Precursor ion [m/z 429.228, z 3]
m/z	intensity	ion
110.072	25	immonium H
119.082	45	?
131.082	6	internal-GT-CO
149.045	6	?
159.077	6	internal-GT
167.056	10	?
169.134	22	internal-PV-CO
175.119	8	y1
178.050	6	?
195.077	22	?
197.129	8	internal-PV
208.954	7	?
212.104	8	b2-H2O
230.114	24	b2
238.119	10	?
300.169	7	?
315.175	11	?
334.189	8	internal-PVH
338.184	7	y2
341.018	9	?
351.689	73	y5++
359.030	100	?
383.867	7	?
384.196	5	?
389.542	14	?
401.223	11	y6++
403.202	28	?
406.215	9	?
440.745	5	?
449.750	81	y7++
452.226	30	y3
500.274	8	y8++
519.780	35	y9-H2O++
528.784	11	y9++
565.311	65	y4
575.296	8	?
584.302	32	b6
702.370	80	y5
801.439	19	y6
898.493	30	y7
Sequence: TQGTPVHLNYR (prob. 99%)
Mods: none
Calculated mass: 1284.6575 Da
Cleavages seen: 9 of 10
Taxon: Homo sapiens
Measured neutral mass: 1284.662 Da

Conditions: Sample organism: Homo sapiens. Protein cleavage by trypsin. Peptides were fragmented with HCD.